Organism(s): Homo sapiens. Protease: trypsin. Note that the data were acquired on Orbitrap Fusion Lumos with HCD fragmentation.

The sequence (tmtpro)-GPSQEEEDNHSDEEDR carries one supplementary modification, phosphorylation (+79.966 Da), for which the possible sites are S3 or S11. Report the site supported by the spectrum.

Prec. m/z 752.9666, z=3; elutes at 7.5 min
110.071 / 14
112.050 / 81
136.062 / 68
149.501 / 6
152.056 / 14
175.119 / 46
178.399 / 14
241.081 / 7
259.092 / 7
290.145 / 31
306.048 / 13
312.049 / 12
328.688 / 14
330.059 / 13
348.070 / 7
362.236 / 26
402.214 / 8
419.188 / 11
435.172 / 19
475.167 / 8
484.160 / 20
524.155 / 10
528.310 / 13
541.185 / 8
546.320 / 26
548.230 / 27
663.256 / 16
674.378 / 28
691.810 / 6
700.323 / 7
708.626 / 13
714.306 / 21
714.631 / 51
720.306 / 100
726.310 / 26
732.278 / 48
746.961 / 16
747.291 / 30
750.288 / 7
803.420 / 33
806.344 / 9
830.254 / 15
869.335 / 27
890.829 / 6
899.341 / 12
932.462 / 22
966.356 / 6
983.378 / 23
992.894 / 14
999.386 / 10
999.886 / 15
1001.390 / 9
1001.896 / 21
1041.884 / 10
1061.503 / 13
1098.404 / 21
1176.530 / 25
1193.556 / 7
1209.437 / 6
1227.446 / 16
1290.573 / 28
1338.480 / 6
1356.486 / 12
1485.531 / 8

With the modification at S11, the peptide reads (tmtpro)-GPSQEEEDNHS(ph)DEEDR. A modification at S11 accounts for b4 at 674.378, b5 at 803.420 and b9 at 1290.573, whereas one at S3 does not.

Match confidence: 99%
Labelled peaks: 720.306 (parent-H3PO4^3+) | 732.278 (y6-H3PO4) | 175.119 (y1) | 803.420 (b5) | 290.145 (y2) | 747.291 (parent-NH3^3+) | 1290.573 (b9) | 674.378 (b4) | 548.230 (y4) | 869.335 (y7-H3PO4) | 546.320 (b3) | 362.236 (b1) | 1176.530 (b8) | 983.378 (y8-H3PO4) | 932.462 (b6) | 1098.404 (y9-H3PO4) | 484.160 (y7^2+) | 435.172 (y7-H3PO4^2+) | 746.961 (parent-H2O^3+) | 663.256 (y5) | 1227.446 (y10-H3PO4) | 830.254 (y6) | 992.894 (b15-H3PO4^2+) | 110.071 (H immonium) | 528.310 (b3-H2O) | 1061.503 (b7) | 899.341 (y15-H3PO4^2+) | 1356.486 (y11-H3PO4) | 419.188 (y3) | 1041.884 (b15^2+) | 806.344 (b12-H3PO4^2+) | 541.185 (y8^2+) | 1485.531 (y12-H3PO4) | 259.092 (internal EE) | 241.081 (internal EE-H2O)